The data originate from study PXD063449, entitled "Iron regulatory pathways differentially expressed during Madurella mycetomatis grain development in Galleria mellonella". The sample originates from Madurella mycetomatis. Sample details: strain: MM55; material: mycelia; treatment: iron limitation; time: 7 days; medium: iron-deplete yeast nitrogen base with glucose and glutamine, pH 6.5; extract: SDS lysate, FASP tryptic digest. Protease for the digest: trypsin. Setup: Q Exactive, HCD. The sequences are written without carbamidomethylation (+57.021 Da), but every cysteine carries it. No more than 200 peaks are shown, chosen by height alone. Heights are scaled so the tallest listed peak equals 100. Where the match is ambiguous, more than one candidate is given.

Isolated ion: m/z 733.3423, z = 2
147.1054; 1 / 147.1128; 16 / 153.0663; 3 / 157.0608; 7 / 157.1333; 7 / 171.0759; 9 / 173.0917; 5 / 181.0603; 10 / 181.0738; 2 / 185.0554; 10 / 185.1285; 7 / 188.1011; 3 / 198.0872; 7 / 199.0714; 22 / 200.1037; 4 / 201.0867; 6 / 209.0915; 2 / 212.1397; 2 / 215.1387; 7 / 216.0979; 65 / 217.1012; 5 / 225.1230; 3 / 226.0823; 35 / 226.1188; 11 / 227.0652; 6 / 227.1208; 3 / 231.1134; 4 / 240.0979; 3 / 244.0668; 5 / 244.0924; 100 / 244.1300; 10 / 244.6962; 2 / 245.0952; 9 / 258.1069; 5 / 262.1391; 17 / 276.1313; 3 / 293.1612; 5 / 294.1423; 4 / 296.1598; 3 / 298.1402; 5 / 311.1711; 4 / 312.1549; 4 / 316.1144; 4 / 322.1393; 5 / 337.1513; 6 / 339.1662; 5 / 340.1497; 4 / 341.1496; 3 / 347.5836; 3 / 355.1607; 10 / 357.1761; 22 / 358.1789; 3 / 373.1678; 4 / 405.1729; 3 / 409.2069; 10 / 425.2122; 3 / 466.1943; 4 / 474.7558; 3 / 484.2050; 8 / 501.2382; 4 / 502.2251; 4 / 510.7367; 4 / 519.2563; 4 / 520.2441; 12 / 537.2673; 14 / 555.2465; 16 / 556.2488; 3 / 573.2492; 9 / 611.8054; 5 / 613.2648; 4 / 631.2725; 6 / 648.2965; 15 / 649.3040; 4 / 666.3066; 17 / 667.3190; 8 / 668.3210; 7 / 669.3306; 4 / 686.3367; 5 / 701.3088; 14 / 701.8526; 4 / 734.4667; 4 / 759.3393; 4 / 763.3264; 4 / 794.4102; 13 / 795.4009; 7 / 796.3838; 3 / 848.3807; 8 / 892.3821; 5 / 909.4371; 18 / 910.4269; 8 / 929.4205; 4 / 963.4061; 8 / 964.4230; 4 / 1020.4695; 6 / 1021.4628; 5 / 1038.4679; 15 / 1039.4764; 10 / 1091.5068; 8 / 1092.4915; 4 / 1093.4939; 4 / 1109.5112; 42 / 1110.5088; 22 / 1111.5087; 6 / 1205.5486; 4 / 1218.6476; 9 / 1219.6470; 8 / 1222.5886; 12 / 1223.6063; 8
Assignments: {"147.1128": "y1 +K", "262.1391": "y2 +D", "409.2069": "y3 +F", "537.2673": "y4 +Q", "666.3066": "y5 +E", "794.4102": "y6 +K", "909.4371": "y7 +D", "1038.4679": "y8 +E", "1109.5112": "y9 +A", "1222.5886": "y10 +I", "611.8054": "y10 2+", "244.0924": "b2 +NE", "357.1761": "b3 +I", "929.4205": "b8", "244.1300": "y2-H2O", "519.2563": "y4-H2O", "520.2441": "y4-NH3", "648.2965": "y5-H2O", "1020.4695": "y8-H2O", "510.7367": "y8-H2O 2+", "1091.5068": "y9-H2O", "1092.4915": "y9-NH3", "667.3190": "y11-H2O 2+", "226.0823": "b2-H2O", "227.0652": "b2-NH3", "339.1662": "b3-H2O", "340.1497": "b3-NH3", "216.0979": "a2", "157.1333": "IA-CO internal", "173.0917": "AE-CO internal", "185.1285": "IA internal", "201.0867": "AE internal", "240.0979": "EQ-H2O internal", "258.1069": "EQ internal", "316.1144": "AED internal", "217.1012": "a2 iso1", "245.0952": "b2 iso1", "358.1789": "b3 iso1", "649.3040": "y5-H2O iso1", "1039.4764": "y8 iso1", "1093.4939": "y9-NH3 iso1", "1110.5088": "y9 iso1", "1111.5087": "y9 iso2"}
First choice: NEIAEDKEQFDK (99%)
Molecular formula: C62H96N16O25 | Precursor mass error: -2.2 ppm | Explained intensity: 62% | Bond coverage: 10 of 11 | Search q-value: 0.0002 | Organism: Madurella mycetomatis | Precursor neutral mass: 1464.670 Da | Cleavage: one end was not made by the enzyme | Order taken from the database: N1-E2